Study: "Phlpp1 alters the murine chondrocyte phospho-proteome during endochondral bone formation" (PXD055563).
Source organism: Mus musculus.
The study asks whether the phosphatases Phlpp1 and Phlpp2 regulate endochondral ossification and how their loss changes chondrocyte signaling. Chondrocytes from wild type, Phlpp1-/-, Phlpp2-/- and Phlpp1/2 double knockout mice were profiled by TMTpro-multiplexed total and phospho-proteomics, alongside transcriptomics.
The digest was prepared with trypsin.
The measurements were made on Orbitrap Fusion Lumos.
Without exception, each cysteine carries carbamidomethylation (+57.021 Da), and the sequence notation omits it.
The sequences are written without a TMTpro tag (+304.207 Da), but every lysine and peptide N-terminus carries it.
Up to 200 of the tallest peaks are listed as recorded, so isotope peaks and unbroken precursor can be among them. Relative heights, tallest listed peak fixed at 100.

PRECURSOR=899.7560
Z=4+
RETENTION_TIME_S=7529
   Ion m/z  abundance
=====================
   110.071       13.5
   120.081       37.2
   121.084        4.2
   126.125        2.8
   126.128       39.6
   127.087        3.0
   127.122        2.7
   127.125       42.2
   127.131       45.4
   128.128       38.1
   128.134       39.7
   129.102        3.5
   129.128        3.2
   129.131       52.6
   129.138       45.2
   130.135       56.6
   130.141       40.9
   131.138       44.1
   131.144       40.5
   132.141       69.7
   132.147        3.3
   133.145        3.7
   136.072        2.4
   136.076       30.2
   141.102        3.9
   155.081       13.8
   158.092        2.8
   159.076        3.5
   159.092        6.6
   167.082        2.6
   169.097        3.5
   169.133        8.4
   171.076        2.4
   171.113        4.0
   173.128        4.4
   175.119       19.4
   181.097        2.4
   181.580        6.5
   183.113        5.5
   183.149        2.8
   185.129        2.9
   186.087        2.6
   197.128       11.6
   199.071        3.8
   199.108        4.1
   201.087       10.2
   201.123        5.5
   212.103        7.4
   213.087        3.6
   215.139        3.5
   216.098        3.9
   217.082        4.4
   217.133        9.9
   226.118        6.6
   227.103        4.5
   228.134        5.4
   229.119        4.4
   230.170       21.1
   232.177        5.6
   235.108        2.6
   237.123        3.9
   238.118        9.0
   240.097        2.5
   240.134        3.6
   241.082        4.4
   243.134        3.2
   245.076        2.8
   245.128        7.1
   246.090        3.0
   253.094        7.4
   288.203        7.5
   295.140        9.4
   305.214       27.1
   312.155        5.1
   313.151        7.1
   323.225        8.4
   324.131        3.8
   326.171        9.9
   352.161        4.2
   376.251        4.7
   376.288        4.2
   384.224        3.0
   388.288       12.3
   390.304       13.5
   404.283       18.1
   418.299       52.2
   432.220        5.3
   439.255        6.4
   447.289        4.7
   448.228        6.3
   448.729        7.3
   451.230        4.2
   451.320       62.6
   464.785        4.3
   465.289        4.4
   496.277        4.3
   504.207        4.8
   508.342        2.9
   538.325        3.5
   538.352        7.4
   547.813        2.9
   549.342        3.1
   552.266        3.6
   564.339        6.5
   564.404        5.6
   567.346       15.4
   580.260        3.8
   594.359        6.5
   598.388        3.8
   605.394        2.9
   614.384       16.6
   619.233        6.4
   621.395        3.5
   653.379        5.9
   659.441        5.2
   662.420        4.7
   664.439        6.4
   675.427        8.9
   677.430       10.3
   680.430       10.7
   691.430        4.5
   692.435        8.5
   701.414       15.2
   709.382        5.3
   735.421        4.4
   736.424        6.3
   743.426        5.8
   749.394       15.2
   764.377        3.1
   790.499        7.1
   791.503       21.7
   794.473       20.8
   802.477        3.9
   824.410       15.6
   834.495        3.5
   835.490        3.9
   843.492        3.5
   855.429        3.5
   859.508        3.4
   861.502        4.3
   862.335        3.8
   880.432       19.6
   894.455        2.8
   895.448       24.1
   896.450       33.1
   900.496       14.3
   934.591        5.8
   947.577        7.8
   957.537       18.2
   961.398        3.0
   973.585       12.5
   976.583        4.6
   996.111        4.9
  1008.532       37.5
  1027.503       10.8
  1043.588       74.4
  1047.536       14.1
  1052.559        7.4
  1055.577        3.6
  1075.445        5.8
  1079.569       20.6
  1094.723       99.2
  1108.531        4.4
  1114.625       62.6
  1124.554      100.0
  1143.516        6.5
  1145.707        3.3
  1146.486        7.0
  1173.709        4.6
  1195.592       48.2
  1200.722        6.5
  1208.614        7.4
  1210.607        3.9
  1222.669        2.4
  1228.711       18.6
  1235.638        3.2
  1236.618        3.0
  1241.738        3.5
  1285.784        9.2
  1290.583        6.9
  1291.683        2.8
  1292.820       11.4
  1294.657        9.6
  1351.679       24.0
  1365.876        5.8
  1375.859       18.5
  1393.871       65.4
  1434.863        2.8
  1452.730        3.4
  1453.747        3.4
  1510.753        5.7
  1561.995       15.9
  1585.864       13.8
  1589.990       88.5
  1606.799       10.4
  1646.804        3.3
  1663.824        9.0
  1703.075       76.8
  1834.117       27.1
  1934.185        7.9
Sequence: LPFKPTTPVIMVGPGTGVAPFMGFIQER
Estimated probability: 99%
Calculated monoisotopic mass: 3594.9956 Da
Mass error: -0.2 ppm
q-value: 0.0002
From protein: NADPH--cytochrome P450 reductase (Por, P37040)
Location: 520-547
Precursor neutral mass: 3594.995 Da
Peak labels: y1 (175.119); y3 (432.220); y6 (749.394); y7 (880.432); y8 (1027.503); y9 (1124.554); y10 (1195.592); y11 (1294.657); y12 (1351.679); y13 (1452.730); y15 (1606.799); y16 (1663.824); b1 (418.299); b3 (662.420); b4 (1094.723); b6 (1292.820); b7 (1393.871); b9 (1589.990); b10 (1703.075); b11 (1834.117); y1-NH3 (158.092); y16-NH3 (1646.804); b7-H2O (1375.859); a1 (390.304); a7 (1365.876); a9 (1561.995); int. GP-CO (127.087); int. AP-CO (141.102); int. GP (155.081); int. GT (159.076); int. AP (169.097); int. PV-CO (169.133); int. VA (171.113); int. PT-H2O (181.097); int. PV (197.128); int. PT (199.108); int. GPG (212.103); int. GTG (216.098); int. PF-CO (217.133); int. GVA (228.134); int. PF (245.128); int. GPGT (313.151); int. PTTPV (496.277); int. PFMGF (580.260); int. PFK (677.430); int. PFKPTT (976.583); immonium F (120.081); tag ion (305.214); reporter ion (126.125); reporter ion (126.128); reporter ion (127.122); reporter ion (127.125); reporter ion (127.131); reporter ion (128.128); reporter ion (128.134); reporter ion (129.128); reporter ion (129.131); reporter ion (129.138); reporter ion (130.135); reporter ion (130.141); reporter ion (131.138); reporter ion (131.144); reporter ion (132.141); reporter ion (132.147); reporter ion (133.145); immonium F 13C (121.084)
Probably co-isolated: AAFDDAIAELDTLSEESYK, charge 3, m/z 899.46; its peaks: b2 (447.289); y1 (451.320); b3 (594.359); y2 (614.384); y3 (701.414); b4 (709.382); b5 (824.410); b6 (895.448); b7 (1008.532); b8 (1079.569); b9 (1208.614)